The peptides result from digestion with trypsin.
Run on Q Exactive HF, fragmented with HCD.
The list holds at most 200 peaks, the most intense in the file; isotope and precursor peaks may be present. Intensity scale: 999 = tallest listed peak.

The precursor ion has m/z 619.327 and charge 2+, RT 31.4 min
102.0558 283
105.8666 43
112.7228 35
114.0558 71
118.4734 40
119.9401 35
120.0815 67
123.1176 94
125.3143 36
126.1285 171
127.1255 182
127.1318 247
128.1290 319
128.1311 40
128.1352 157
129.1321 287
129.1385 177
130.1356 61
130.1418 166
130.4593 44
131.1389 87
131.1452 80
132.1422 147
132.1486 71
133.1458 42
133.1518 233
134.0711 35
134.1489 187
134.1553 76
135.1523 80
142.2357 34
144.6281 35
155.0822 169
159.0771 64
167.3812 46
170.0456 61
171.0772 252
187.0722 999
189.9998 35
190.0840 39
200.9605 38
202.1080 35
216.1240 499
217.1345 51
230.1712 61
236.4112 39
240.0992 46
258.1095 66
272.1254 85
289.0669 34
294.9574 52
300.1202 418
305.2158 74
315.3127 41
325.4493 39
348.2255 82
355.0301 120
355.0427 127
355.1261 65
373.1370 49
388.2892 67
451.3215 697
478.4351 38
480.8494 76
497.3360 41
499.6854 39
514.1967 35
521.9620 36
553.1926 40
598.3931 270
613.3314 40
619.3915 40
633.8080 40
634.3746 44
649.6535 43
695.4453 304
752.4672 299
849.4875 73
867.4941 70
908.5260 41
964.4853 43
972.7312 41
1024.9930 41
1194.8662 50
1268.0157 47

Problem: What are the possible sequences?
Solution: [Acetyl]-AGEADGPFK[TMTpro] (firm, 99%)

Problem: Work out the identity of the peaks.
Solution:
m/z 451.3215: y(1)
m/z 300.1202: b(3)
m/z 128.1290: reporter
m/z 695.4453: y(3)
m/z 752.4672: y(4)
m/z 129.1321: reporter
m/z 102.0558: immonium E
m/z 598.3931: y(2)
m/z 171.0772: b(2)
m/z 127.1318: reporter
m/z 133.1518: reporter
m/z 134.1489: reporter
m/z 127.1255: reporter
m/z 129.1385: reporter
m/z 126.1285: reporter
m/z 130.1418: reporter
m/z 128.1352: reporter
m/z 132.1422: reporter
m/z 131.1389: reporter
m/z 272.1254: a(3)
m/z 131.1452: reporter
m/z 135.1523: reporter
m/z 134.1553: reporter
m/z 305.2158: cleaved tag
m/z 849.4875: y(5)-H2O
m/z 114.0558: b(1)
m/z 132.1486: reporter
m/z 867.4941: y(5)
m/z 120.0815: immonium F
m/z 258.1095: GEA internal
m/z 130.1356: reporter
m/z 373.1370: GEAD internal
m/z 240.0992: GEA-H2O internal
m/z 133.1458: reporter
m/z 128.1311: reporter

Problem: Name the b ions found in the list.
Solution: b1, b2 and b3.